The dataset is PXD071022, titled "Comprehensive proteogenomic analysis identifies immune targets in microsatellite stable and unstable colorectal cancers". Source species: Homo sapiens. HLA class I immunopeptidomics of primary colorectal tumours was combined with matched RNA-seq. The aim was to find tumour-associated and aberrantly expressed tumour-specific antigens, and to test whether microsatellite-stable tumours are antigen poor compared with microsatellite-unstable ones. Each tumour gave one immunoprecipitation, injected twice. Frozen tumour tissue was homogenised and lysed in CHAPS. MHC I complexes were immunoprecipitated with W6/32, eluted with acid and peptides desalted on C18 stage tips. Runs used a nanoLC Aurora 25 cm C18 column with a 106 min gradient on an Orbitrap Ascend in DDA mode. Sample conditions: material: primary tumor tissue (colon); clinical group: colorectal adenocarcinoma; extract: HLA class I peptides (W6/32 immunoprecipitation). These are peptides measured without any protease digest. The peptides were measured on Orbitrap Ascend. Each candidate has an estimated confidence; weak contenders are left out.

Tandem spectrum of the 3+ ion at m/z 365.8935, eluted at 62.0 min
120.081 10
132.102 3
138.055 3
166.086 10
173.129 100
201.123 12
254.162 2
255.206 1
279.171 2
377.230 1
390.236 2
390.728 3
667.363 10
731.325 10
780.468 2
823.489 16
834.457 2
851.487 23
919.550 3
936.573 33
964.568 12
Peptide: RPEQRLALL (almost certain, 99%)
Chemical formula: C48H86N16O13
Theoretical neutral mass: 1094.6560 Da
Intensity explained: 40%
Bond coverage: 5 of 8
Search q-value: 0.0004
Protein match: Structural maintenance of chromosomes protein 3 (SMC3, Q9UQE7)
Location: 57-65
Stretches of unproven order: R1-P2, E3-R5
Fragment matches: 132.102 is y1, 254.162 is b2, 667.363 is b5, 390.728 is b6(2+), 851.487 is b7, 964.568 is b8, 834.457 is b7-NH3, 823.489 is a7, 936.573 is a8